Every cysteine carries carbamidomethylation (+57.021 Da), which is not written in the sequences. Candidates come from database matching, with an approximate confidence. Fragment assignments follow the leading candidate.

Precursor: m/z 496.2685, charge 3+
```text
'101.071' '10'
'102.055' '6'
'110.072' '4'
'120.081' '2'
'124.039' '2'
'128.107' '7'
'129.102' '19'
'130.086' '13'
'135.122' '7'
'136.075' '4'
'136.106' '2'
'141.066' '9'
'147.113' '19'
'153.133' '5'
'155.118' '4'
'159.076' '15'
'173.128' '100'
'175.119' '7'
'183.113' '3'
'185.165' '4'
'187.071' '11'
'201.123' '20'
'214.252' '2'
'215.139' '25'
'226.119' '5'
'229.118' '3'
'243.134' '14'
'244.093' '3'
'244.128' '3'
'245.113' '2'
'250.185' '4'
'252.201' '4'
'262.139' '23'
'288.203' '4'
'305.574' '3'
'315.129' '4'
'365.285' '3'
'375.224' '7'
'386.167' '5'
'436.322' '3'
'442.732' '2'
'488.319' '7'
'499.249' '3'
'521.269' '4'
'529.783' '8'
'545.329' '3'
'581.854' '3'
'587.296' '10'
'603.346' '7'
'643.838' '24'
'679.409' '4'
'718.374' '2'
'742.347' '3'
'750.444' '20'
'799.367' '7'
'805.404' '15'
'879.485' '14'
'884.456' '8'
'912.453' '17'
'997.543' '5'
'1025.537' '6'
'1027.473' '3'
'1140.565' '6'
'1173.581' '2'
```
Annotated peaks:
147.113  y(1)
262.139  y(2)
375.224  y(3)
545.329  y(5)
529.783  y(9)(2+)
1173.581  y(10)
587.296  y(10)(2+)
643.838  y(11)(2+)
201.123  b(2)
129.102  y(1)-18
130.086  y(1)-17
244.128  y(2)-18
245.113  y(2)-17
521.269  y(9)-17(2+)
183.113  b(2)-18
173.128  a(2)
229.118  ID internal
244.093  DQ internal
101.071  imm(Q)
Sequence: TVIDQNRDGIIDK
Assignment confidence: confident
Molecular formula: C62H107N19O23
Calculated mass: 1485.7787 Da
Mass error: +3.3 ppm
Intensity explained: 48%
Backbone bonds with an ion: 7 of 12
Residues whose order the peaks leave open: T1-V2, Q5-D8, G9-I10

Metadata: Biological source: Mus musculus. Male mice were fed a heavy-lysine SILAC diet for 3-week pulses at different ages (weaning to 7 weeks, with or without a 3-week light chase; 12–15 weeks; 42–45 weeks). The study measured new protein incorporation into cartilage, bone, skin and plasma to follow proteome turnover during skeletal growth and ageing. The sample: treatment: pulsed SILAC heavy lysine diet. Peptides were produced with trypsin as the protease. Precursors were fragmented using HCD.